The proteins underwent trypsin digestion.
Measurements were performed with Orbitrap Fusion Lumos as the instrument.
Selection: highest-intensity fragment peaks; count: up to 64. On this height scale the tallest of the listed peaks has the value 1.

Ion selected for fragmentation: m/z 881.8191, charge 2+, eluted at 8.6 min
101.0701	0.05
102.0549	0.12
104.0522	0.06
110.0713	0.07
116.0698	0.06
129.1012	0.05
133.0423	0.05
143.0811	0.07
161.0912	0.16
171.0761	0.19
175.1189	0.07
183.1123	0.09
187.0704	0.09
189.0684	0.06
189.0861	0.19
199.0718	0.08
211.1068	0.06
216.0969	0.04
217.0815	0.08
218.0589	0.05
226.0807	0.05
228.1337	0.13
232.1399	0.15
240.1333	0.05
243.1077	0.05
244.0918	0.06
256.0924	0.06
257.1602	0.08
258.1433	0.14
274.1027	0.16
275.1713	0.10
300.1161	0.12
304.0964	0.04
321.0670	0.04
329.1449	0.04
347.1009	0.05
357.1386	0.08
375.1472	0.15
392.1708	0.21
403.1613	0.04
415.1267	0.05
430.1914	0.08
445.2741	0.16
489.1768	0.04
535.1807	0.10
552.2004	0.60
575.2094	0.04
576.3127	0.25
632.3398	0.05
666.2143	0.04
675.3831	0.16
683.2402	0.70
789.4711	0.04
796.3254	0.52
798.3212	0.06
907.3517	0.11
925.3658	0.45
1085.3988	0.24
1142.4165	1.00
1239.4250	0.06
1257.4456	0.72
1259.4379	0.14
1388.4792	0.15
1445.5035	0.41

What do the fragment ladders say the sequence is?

Precursor at m/z 881.8191 and 2+, hence neutral mass 1761.624 Da.

The y-ion series, read from the C-terminus, with a start of 19.018 (water plus a proton):
y1 175.1189: +156.1011 = R
y2 232.1399: +57.0210 = G
y3 392.1708: +160.0309 = C(+57.02)
y4 552.2004: +160.0296 = C(+57.02)
y5 683.2402: +131.0398 = M
y6 796.3254: +113.0852 = L/I
y7 925.3658: +129.0404 = E
y8 1085.3988: +160.0330 = C(+57.02)
y9 1142.4165: +57.0177 = G
y10 1257.4456: +115.0291 = D
y11 1388.4792: +131.0336 = M
y12 1445.5035: +57.0243 = G
Final y -> MH+: 317.13 = a gap that could be M + W

b ions read from the N-terminal end; the starting point is a proton (1.007):
b2 189.0861: +188.0788 = a gap that could be G + M, or S + T
b ion 375.1472: +186.0611 = a gap that could be W, or A + D, or E + G

Given the precursor mass, the b ion at 189.0861 and the y ion at 1445.5035 break bonds that are 129.05 apart: E

Combined: {188.0788}EGMDGC[Carbamidomethyl]ELMC[Carbamidomethyl]C[Carbamidomethyl]GR. These steps give only the mass of each gap. Any L could be I.

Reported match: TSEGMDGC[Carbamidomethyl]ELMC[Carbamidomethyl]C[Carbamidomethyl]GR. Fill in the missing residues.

TS accounts for the 188.0788 gap (calc. 188.080).
Whole peptide: calculated 1761.625 Da, measured 1761.624.

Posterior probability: 0.99
Marked peaks: y9 at 1142.42; y10 at 1257.45; y5 at 683.24; y4 at 552.20; y6 at 796.33; y7 at 925.37; y12 at 1445.50; y8 at 1085.40; y3 at 392.17; b2 at 189.09; b2-H2O at 171.08; internal-SEG at 274.10; a2 at 161.09; y2 at 232.14; b4 at 375.15; y11 at 1388.48; imm(E) at 102.05; b3-H2O at 300.12; y7-H2O at 907.35; internal-EG at 187.07; internal-SE at 217.08; b4-H2O at 357.14; internal-SE-H2O at 199.07; y1 at 175.12; internal-SEG-H2O at 256.09; y10-H2O at 1239.43; imm(M) at 104.05; internal-GM at 189.07; internal-GC[Carbamidomethyl]E at 347.10; internal-GC[Carbamidomethyl] at 218.06; imm(C(cam)) at 133.04; internal-GMD at 304.10; y5-NH3 at 666.21; internal-C[Carbamidomethyl]EL at 403.16; internal-C[Carbamidomethyl]C[Carbamidomethyl] at 321.07